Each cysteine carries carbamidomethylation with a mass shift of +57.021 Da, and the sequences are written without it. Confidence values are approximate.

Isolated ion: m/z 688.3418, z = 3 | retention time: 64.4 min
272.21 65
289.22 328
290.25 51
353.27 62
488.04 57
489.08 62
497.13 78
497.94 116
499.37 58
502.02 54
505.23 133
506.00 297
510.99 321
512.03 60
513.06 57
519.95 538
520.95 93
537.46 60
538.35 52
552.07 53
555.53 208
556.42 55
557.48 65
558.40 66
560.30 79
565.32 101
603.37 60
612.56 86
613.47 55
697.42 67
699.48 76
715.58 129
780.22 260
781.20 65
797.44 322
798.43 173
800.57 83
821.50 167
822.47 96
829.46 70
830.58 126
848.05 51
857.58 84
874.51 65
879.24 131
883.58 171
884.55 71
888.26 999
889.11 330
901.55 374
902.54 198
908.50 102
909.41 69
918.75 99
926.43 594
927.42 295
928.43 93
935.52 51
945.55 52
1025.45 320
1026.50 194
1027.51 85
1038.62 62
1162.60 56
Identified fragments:
- 289.22: y2 +NR
- 505.23: y4 +TD
- 797.44: y6 +YE
- 926.43: y7 +E
- 1025.45: y8 +V
- 1162.60: y9 +H
- 918.75: y16²⁺
- 499.37: b5
- 612.56: b6 +I
- 699.48: b7 +S
- 800.57: b8 +T
- 901.55: b9 +T
- 1038.62: b10 +H
- 519.95: b10²⁺
- 715.58: b13²⁺ +VEY
- 780.22: b14²⁺ +E
- 830.58: b15²⁺ +T
- 888.26: b16²⁺ +D
- 272.21: y2-NH3
- 908.50: y7-H2O
- 883.58: b9-H2O
- 510.99: b10-H2O²⁺
- 821.50: b15-H2O²⁺
- 798.43: y6 M+1
- 902.54: b9 M+1
- 927.42: y7 M+1
- 1026.50: y8 M+1
Likeliest peptide: ARGITISTTHVEYETDNR
Reliability: 99%
PTMs: none; Share of listed intensity explained: 66%; Source protein: Elongation factor Tu (tuf, Q6MJ00); Residues: 58-75; Measured neutral mass: 2062.004 Da; Order not fixed by the main ion series: A1-R2, G3-T5, N17-R18

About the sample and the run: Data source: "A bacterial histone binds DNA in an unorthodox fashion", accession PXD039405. Conditions of this sample: organism: Bdellovibrio bacteriovorus; material: cells; extract: sucrose gradient top fraction (soluble cytosolic proteins); method: LTQ Orbitrap Velos, CID, 120 min stepped gradient. Digestion was done with trypsin. The technique used to fragment the peptides was CID. Fragments were measured at unit resolution, so match them within 0.5 m/z.